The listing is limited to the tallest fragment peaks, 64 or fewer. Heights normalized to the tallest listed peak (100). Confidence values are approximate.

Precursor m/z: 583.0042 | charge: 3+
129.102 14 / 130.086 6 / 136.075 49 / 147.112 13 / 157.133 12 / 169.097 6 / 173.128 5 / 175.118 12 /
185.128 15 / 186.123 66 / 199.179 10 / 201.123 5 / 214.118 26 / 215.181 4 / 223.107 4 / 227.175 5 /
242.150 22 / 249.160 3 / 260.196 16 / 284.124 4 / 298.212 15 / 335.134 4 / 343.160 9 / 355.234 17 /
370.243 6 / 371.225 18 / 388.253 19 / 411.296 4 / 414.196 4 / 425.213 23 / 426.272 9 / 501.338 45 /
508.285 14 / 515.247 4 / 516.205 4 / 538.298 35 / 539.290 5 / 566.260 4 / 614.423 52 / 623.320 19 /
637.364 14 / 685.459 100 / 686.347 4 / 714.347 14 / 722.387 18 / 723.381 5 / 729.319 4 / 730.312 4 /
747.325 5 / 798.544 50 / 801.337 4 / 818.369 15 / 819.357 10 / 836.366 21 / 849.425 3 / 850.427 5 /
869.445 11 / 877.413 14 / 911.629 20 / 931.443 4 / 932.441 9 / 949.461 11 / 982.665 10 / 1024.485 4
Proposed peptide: NVEATSYALLALLQLK 0.99
Modified residues: none
Formula: C80H135N19O24
Mass error: -1.1 ppm
Intensity explained: 72%
Bond coverage: 13 of 15
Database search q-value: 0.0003
Neutral mass: 1745.991 Da
Specificity: one end was not made by the enzyme
Stretches of unproven order: N1-V2, S6-Y7
Peak annotations:
| m/z | ion |
|---|---|
| 685.46 | y6 |
| 186.12 | a2 |
| 614.42 | y5 |
| 798.54 | y7 |
| 136.08 | immonium Y |
| 501.34 | y4 |
| 214.12 | b2 |
| 242.15 | LQ internal |
| 911.63 | y8 |
| 388.25 | y3 |
| 371.23 | y3-NH3 |
| 355.23 | LLQ internal |
| 260.20 | y2 |
| 298.21 | ALL internal |
| 185.13 | AL internal |
| 818.37 | b8-H2O |
| 129.10 | y1-H2O |
| 147.11 | y1 |
| 157.13 | AL-CO internal |
| 949.46 | b9 |
| 199.18 | LL-CO internal |
| 819.36 | b8-NH3 |
| 982.67 | y9 |
| 932.44 | b9-NH3 |
| 426.27 | ALLQ internal |
| 343.16 | b3 |
| 370.24 | y3-H2O |
| 130.09 | y1-NH3 |
| 747.33 | b7-H2O |
| 227.18 | LL internal |
| 931.44 | b9-H2O |
| 411.30 | LLAL internal |
| 414.20 | b4 |
| 515.25 | b5 |

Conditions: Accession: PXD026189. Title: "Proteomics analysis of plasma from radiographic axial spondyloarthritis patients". The sample was taken from Homo sapiens. Recorded for this sample: material: depleted plasma; treatment: adalimumab; clinical group: axial spondyloarthritis, non-responder. Enzyme: trypsin. MS/MS acquired on Q Exactive HF.